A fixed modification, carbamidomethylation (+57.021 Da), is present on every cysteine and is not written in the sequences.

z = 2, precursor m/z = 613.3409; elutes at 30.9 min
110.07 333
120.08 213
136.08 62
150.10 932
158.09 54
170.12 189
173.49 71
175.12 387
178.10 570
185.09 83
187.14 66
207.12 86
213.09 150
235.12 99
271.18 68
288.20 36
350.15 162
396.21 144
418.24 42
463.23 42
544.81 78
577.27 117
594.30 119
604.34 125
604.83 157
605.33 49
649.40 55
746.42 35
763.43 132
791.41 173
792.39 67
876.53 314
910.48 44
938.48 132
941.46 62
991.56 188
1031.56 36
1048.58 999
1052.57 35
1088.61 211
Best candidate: RESFGK(+86.04)LFR - 35%; alternatively PDHLFTGLIGR - 20%; alternatively anything else - 45%
Observed mass: 1224.667 Da
Ion assignments under the best match: 120.08 immonium F; 158.09 y1-NH3; 175.12 y1; 396.21 b6²⁺; 418.24 y3-NH3; 577.27 b5; 604.34 precursor-H2O²⁺; 604.83 precursor-NH3²⁺; 649.40 y4; 791.41 b6

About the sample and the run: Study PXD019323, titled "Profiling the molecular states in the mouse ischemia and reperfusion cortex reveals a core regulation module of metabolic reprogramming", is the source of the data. Origin (species): Mus musculus. Protease: trypsin. Instrument: Q Exactive Plus, HCD.